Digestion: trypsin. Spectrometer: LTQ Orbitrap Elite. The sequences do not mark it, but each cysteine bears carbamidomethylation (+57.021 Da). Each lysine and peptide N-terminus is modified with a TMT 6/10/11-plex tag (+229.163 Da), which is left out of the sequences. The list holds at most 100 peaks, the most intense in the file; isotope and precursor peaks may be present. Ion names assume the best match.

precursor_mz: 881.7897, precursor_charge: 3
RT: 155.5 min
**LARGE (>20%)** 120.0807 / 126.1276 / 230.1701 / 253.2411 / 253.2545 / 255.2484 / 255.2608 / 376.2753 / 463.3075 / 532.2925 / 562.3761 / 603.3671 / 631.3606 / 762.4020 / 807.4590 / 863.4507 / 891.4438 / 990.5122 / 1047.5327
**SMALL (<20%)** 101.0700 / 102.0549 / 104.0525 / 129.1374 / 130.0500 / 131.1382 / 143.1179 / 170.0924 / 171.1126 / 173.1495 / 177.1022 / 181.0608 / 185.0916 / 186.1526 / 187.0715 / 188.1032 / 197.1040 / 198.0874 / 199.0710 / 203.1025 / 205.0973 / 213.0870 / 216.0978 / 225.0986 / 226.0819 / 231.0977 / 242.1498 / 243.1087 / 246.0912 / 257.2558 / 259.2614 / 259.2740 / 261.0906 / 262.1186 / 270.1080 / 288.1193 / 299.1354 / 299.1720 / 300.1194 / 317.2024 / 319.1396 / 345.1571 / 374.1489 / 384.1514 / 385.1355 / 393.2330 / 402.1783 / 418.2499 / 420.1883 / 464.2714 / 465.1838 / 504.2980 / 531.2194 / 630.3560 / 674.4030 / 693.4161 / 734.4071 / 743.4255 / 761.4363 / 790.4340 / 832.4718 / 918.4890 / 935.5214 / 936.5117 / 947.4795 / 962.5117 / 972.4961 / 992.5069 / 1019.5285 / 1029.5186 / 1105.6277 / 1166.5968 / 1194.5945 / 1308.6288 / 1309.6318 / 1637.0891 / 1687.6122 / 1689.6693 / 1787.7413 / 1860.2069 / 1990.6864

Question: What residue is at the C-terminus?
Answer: K = lysine.

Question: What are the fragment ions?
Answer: 376.2753 y1; 463.3075 y2; 562.3761 y3; 693.4161 y4; 807.4590 y5; 935.5214 y6; 1105.6277 y8; 317.2024 b1; 418.2499 b2; 532.2925 b3; 631.3606 b4; 762.4020 b5; 891.4438 b6; 990.5122 b7; 1047.5327 b8; 1194.5945 b9; 790.4340 y5-NH3; 918.4890 y6-NH3; 972.4961 b7-H2O; 1029.5186 b8-H2O; 504.2980 a3; 603.3671 a4; 734.4071 a5; 863.4507 a6; 962.5117 a7; 143.1179 internal GL-CO; 171.1126 internal GL; 177.1022 internal GF-CO; 187.0715 internal EG; 188.1032 internal TN-CO; 198.0874 internal TN-H2O; 203.1025 internal TE-CO; 205.0973 internal GF; 213.0870 internal TE-H2O; 216.0978 internal TN; 231.0977 internal TE; 242.1498 internal LQ; 243.1087 internal QN; 246.0912 internal NM; 261.0906 internal ME; 262.1186 internal FN; 270.1080 internal TEG-H2O; 288.1193 internal TEG; 299.1720 internal GLQ; 319.1396 internal GFN; 345.1571 internal NVM; 374.1489 internal QNM; 420.1883 internal GFNT; 101.0700 immonium Q; 102.0549 immonium E; 104.0525 immonium M; 120.0807 immonium F; 230.1701 whole tag; 126.1276 tag reporter; 129.1374 tag reporter; 131.1382 tag reporter

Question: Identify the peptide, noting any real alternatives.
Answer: STNVMEVGFNTEGLQNMVSK
Probability: 0.99
Other contenders: none in contention